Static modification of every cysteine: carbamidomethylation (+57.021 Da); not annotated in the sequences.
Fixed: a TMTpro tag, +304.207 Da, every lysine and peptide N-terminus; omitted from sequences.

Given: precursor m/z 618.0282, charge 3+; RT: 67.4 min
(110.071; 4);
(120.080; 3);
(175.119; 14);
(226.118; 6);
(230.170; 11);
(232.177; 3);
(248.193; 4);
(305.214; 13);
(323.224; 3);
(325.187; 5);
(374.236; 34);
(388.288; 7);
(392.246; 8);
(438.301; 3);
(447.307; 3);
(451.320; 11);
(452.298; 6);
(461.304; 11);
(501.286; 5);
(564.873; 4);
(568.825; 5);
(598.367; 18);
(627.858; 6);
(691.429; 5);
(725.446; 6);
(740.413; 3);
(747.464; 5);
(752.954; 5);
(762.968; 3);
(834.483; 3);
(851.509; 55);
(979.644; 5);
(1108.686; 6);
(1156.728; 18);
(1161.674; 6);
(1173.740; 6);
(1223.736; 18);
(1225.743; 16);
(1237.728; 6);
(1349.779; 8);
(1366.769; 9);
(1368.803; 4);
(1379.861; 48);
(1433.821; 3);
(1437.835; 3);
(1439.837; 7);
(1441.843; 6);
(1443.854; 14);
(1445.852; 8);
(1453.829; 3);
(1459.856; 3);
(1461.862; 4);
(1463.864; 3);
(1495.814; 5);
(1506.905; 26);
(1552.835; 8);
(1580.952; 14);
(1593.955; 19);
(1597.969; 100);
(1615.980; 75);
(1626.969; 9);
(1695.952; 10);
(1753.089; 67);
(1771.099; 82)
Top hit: S[Phospho]PKPGVPQVVR
Match confidence: strong
Elemental formula: C68[13C]14H141N18[15N]4O23P | Mass error: -0.1 ppm | Matched intensity: 16% | Cleavages seen: 4 of 10
Fragment matches:
851.509 y8
1156.728 b6-98
598.367 y5
175.119 y1
305.214 tag ion
627.858 b6^2
452.298 b3-98^2
501.286 b3^2
691.429 b8-98^2
834.483 y8-17
740.413 b8^2

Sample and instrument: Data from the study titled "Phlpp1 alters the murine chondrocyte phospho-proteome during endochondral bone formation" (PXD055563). Material from Mus musculus was analysed. Conditions of this sample: material: chondrocytes; extract: phosphopeptide enriched (Fe-NTA); fraction: 04. Cleaved with trypsin. Acquisition was done on Orbitrap Fusion Lumos.